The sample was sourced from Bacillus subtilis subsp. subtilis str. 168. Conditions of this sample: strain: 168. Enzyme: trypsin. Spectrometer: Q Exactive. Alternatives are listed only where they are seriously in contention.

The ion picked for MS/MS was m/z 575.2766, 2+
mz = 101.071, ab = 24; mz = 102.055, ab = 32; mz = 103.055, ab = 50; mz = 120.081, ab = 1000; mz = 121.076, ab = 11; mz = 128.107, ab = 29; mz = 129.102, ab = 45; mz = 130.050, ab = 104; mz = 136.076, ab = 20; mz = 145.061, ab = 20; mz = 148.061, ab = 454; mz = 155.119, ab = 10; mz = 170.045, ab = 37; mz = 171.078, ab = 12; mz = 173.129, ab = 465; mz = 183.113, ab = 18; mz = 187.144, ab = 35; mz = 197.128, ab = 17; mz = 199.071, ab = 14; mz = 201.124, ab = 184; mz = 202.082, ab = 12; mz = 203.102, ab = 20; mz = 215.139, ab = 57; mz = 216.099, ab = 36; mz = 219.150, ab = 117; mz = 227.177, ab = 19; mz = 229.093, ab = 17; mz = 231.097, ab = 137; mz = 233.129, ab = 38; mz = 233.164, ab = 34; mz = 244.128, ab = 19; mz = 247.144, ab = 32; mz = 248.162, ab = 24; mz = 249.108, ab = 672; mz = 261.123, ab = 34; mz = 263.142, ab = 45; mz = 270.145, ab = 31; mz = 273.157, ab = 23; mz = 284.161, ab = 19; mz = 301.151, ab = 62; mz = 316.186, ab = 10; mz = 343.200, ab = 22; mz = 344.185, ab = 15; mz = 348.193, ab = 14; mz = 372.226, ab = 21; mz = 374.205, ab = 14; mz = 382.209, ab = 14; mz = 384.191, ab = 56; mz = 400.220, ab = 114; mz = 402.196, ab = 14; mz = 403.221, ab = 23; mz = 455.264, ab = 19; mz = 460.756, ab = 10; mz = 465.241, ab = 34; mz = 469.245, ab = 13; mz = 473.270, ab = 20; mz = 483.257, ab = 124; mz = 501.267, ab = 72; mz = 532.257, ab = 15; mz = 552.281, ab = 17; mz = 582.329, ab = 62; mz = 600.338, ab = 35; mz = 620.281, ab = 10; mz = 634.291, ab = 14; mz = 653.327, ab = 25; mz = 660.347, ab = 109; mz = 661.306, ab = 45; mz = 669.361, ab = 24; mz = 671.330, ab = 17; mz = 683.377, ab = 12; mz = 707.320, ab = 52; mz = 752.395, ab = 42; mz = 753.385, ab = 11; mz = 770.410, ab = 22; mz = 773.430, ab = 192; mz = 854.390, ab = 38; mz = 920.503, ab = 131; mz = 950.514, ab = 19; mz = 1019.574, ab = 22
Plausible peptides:
- [-17.0265]-QAIFSQEDTK, 90%
PTMs: cyclisation to pyroglutamate on the N-terminus; Chemical formula: C50H76N12O19; Monoisotopic mass: 1148.5350 Da; Matched intensity: 22%; Cleavages seen: 4 of 9; Source protein: Guanylate kinase (gmk, O34328); Protein positions: 23-32; Organism: Bacillus subtilis; Measured neutral mass: 1148.539 Da; Stretches of unproven order: Q1-I3, Q6-D8, T9-K10
Annotated peaks:
101.071,imm Q
102.055,imm E
120.081,imm F
129.102,y1-H2O
248.162,y2
348.193,IFS internal
620.281,y5
707.320,y6
854.390,y7